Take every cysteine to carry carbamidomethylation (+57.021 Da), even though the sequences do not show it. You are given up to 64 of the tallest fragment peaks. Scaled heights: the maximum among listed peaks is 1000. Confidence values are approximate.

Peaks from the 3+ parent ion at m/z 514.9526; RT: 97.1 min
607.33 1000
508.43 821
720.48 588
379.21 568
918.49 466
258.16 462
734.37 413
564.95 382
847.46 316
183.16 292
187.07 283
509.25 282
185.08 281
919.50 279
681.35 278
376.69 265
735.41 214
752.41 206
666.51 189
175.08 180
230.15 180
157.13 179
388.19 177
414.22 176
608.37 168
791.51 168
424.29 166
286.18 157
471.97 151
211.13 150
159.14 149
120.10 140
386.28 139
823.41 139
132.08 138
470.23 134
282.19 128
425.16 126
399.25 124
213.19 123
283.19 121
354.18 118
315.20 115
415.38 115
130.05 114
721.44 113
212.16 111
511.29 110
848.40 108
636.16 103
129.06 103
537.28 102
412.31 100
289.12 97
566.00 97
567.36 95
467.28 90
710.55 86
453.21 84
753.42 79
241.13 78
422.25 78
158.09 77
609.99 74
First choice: WVIAPNAAIVEGFR
Conf.: 99%
Close rivals: none close
PTMs: none
Chemical formula: C73H111N19O18
Mass error: +0.3 ppm
Bonds covered: 11 of 13
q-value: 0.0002
Source protein: Uroporphyrinogen decarboxylase (hemE, A0ABU5LRB1)
Position in protein: 215-228
Measured neutral mass: 1541.836 Da
Residues the ladder does not order: W1-V2, G12-F13
Peak identities: imm. F = 120.10; y1-H2O = 157.13; imm. W = 159.14; y1 = 175.08; a2 = 258.16; b2 = 286.18; b7^2+ = 376.69; y3 = 379.21; b3 = 399.25; b8^2+ = 412.31; b4 = 470.23; y4 = 508.43; y4 isotope = 509.25; y10^2+ = 537.28; b5 = 567.36; y5 = 607.33; y5 isotope = 608.37; b6 = 681.35; y6 = 720.48; y6 isotope = 721.44; b7-H2O = 734.37; b7-H2O isotope = 735.41; b7 = 752.41; b7 isotope = 753.42; y7 = 791.51; b8 = 823.41; b9-H2O = 918.49; b9-H2O isotope = 919.50

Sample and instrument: Species in the dataset: Rhizobium sp. Leaf68 and Sphingomonas sp. Leaf257. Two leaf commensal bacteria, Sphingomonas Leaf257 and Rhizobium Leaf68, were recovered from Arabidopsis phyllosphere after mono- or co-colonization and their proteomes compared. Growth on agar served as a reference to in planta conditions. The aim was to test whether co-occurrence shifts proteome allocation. The protein sample was treated with trypsin for digestion. Peptides were fragmented with HCD and the spectra were recorded on Orbitrap Fusion. Fragments were measured at unit resolution, so match them within 0.5 m/z.